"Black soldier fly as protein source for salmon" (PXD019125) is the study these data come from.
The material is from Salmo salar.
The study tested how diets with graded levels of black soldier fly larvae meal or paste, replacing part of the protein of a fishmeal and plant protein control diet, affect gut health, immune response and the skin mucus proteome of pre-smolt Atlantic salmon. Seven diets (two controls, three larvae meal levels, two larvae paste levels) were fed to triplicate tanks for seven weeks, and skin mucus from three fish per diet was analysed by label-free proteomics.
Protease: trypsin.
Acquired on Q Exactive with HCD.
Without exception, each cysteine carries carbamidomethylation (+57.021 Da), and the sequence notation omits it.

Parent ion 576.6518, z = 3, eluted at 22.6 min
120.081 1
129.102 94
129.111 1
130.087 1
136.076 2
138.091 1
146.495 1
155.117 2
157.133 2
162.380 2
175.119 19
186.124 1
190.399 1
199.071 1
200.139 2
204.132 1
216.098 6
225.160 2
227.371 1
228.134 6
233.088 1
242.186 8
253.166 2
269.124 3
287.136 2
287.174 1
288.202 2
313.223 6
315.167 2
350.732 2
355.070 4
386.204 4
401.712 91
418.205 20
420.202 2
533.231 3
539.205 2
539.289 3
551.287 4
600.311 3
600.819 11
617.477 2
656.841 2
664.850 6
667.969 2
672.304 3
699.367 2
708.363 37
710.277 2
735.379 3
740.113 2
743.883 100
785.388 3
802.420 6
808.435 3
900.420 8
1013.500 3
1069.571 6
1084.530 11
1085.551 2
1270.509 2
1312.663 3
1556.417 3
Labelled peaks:
| m/z | ion |
|---|---|
| 175.119 | y1+ |
| 418.205 | y3+ |
| 533.231 | y4+ |
| 802.420 | y6+ |
| 401.712 | y6++ |
| 551.287 | y9++ |
| 600.819 | y10++ |
| 664.850 | y11++ |
| 708.363 | y12++ |
| 743.883 | y13++ |
| 242.186 | b2+ |
| 313.223 | b3+ |
| 287.136 | y2-NH3+ |
| 672.304 | y5-NH3+ |
| 785.388 | y6-NH3+ |
| 900.420 | y7-NH3+ |
| 1013.500 | y8-NH3+ |
| 1084.530 | y9-NH3+ |
| 225.160 | b2-NH3+ |
| 200.139 | int KA |
| 216.098 | int SQ |
| 228.134 | int QV |
| 287.174 | int KAS |
| 315.167 | int SQV |
| 386.204 | int ASQV |
Interpretation: LKASQVAIDIRDNER
Conf.: secure
Modified residues: none | Calculated mass: 1726.9326 Da | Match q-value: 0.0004 | Precursor neutral mass: 1726.934 Da | Residues whose order the peaks leave open: L1-K2, A7-D9, I10-R11, N13-E14